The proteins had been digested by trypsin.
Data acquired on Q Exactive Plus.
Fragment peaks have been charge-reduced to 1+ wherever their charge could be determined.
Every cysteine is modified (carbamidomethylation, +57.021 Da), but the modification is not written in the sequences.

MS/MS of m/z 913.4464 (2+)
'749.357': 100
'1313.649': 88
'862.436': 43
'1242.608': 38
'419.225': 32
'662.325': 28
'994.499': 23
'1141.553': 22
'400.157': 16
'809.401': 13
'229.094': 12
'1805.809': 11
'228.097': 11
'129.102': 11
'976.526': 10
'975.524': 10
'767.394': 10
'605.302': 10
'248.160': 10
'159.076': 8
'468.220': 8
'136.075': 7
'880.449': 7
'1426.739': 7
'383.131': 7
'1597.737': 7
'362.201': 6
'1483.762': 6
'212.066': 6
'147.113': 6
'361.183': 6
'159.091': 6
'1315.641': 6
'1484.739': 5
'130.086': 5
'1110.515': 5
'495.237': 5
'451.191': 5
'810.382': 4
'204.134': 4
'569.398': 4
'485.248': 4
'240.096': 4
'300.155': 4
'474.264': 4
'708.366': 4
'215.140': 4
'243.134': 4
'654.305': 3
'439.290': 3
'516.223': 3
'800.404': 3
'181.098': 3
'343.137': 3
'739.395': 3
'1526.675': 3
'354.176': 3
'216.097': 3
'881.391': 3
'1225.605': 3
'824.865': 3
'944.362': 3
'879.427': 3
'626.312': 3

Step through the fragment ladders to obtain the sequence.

The precursor appears at m/z 913.4464 with charge 2+; its neutral mass is 1824.878 Da.

Series: y; read from: C-terminus; start: water plus a proton (19.018):
y? 361.183: +342.165 = perhaps R + W (order unknown)
y? 474.264: +113.081 = L/I
y? 708.366: +234.102 = perhaps A + Y, or F + S, or H + P (order unknown)
y? 809.401: +101.035 = T
y? 880.449: +71.048 = A
y? 994.499: +114.050 = N
y? 1141.553: +147.054 = F
y? 1242.608: +101.055 = T
y? 1313.649: +71.041 = A
y? 1426.739: +113.090 = L/I
y? 1483.762: +57.023 = G
Going from the last y ion to the whole peptide (MH+): 342.12 = an unresolved gap

We read the b series from the N-terminus, starting from a proton (1.007):
b2 229.094: +228.087 = perhaps M + P, or N + N (order unknown)
b3 343.137: +114.043 = N
b4 400.157: +57.020 = G

These steps get as far as (228.087 Da)NGLATFNAT(234.102 Da)L(342.165 Da), leaving the gaps open. Each L may be isoleucine.

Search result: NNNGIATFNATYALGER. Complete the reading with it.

- NN: calculated 228.086, observed 228.087
- YA: calculated 234.100, observed 234.102
- GER: calculated 342.165, observed 342.165
The peptide's calculated mass is 1824.875 Da.

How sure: very strong, 99%
Fragment annotation:
- 136.08: Imm-Y
- 212.07: b2-NH3+
- 229.09: b2+
- 300.16: internal-LGE
- 343.14: b3+
- 361.18: y3+
- 383.13: b4-NH3+
- 400.16: b4+
- 474.26: y4+
- 495.24: b5-H2O+
- 708.37: y6+
- 809.40: y7+
- 862.44: y8-H2O+
- 880.45: y8+
- 994.50: y9+
- 1141.55: y10+
- 1225.61: y11-NH3+
- 1242.61: y11+
- 1313.65: y12+
- 1426.74: y13+
- 1483.76: y14+